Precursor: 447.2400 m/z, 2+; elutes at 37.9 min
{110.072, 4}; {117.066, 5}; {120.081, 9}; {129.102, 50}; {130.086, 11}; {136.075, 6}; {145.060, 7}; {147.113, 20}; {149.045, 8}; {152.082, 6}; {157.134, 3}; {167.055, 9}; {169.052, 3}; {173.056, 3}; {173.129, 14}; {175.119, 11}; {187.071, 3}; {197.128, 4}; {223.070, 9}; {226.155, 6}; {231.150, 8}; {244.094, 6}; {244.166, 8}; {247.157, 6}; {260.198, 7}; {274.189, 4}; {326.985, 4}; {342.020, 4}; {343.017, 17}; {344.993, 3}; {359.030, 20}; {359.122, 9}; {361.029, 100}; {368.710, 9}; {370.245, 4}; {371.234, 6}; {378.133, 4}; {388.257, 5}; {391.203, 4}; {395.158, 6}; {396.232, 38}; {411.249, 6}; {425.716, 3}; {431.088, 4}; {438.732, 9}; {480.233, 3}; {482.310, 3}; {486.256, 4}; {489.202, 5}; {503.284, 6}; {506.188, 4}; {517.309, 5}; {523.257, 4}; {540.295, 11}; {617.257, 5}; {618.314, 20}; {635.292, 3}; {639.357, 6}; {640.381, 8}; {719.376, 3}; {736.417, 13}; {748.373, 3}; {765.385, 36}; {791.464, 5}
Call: KFDDQLK
Posterior probability: 99%
Could also be: -
Formula: C40H64N10O13
Calculated monoisotopic mass: 892.4654 Da
Error: +0.0 ppm
Explained intensity: 34%
Cleavages seen: 6 of 6
Protein: Rho GTPase-activating protein 5 (ARHGAP5, Q13017)
Residues: 172-178
Order not fixed by the main ion series: none
Identified fragments:
{110.072, 4} unassigned; {117.066, 5} unassigned; {120.081, 9} imm. F; {129.102, 50} y1-H2O+; {130.086, 11} y1-NH3+; {136.075, 6} unassigned; {145.060, 7} unassigned; {147.113, 20} y1+; {149.045, 8} unassigned; {152.082, 6} unassigned; {157.134, 3} unassigned; {167.055, 9} unassigned; {169.052, 3} unassigned; {173.056, 3} unassigned; {173.129, 14} unassigned; {175.119, 11} unassigned; {187.071, 3} unassigned; {197.128, 4} unassigned; {223.070, 9} unassigned; {226.155, 6} unassigned; {231.150, 8} unassigned; {244.094, 6} unassigned; {244.166, 8} unassigned; {247.157, 6} unassigned; {260.198, 7} y2+; {274.189, 4} unassigned; {326.985, 4} unassigned; {342.020, 4} unassigned; {343.017, 17} unassigned; {344.993, 3} unassigned; {359.030, 20} unassigned; {359.122, 9} int DDQ; {361.029, 100} unassigned; {368.710, 9} unassigned; {370.245, 4} y3-H2O+; {371.234, 6} y3-NH3+; {378.133, 4} int FDD; {388.257, 5} y3+; {391.203, 4} b3+; {395.158, 6} unassigned; {396.232, 38} unassigned; {411.249, 6} unassigned; {425.716, 3} unassigned; {431.088, 4} unassigned; {438.732, 9} precursor-NH3++; {480.233, 3} unassigned; {482.310, 3} unassigned; {486.256, 4} y4-NH3+; {489.202, 5} b4-NH3+; {503.284, 6} y4+; {506.188, 4} int FDDQ; {517.309, 5} unassigned; {523.257, 4} unassigned; {540.295, 11} unassigned; {617.257, 5} b5-NH3+; {618.314, 20} y5+; {635.292, 3} unassigned; {639.357, 6} unassigned; {640.381, 8} unassigned; {719.376, 3} unassigned; {736.417, 13} unassigned; {748.373, 3} unassigned; {765.385, 36} y6+; {791.464, 5} unassigned

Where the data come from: The sample was taken from Homo sapiens. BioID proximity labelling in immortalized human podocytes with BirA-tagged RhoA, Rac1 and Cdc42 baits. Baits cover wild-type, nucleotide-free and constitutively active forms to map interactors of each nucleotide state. Sample conditions: material: immortalized podocytes, streptavidin pulldown; treatment: BioID bait Rac1; genotype: nucleotide-free mutant. Protease used: trypsin. MS instrument: Orbitrap Fusion.